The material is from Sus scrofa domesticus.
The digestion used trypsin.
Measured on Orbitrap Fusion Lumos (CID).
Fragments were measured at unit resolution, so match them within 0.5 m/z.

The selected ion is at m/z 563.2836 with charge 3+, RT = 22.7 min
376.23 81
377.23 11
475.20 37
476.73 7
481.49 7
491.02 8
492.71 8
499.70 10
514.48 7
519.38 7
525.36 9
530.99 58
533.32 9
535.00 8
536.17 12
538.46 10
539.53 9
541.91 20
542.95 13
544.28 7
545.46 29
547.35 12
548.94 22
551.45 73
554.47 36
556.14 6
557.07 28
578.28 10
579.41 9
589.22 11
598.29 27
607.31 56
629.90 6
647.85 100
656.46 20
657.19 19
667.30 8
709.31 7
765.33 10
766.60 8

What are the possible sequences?
[TMT6plex]-M[Oxidation]ATC[Carbamidomethyl]SSDQSVK[TMT6plex] - confident

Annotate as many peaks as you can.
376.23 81 y1
377.23 11 ?
475.20 37 y2
476.73 7 ?
481.49 7 ?
491.02 8 ?
492.71 8 ?
499.70 10 b7²⁺
514.48 7 ?
519.38 7 ?
525.36 9 ?
530.99 58 ?
533.32 9 ?
535.00 8 ?
536.17 12 ?
538.46 10 ?
539.53 9 ?
541.91 20 ?
542.95 13 ?
544.28 7 y3-H2O
545.46 29 ?
547.35 12 ?
548.94 22 ?
551.45 73 ?
554.47 36 ?
556.14 6 ?
557.07 28 ?
578.28 10 ?
579.41 9 ?
589.22 11 ?
598.29 27 b9-H2O²⁺
607.31 56 b9²⁺
629.90 6 ?
647.85 100 ?
656.46 20 y10²⁺
657.19 19 ?
667.30 8 ?
709.31 7 b4
765.33 10 ?
766.60 8 ?

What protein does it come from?
Nucleoporin SEH1 (CEP192, A0A8D1Q399), residues 27 to 37 (other genes whose proteins hold it: 2).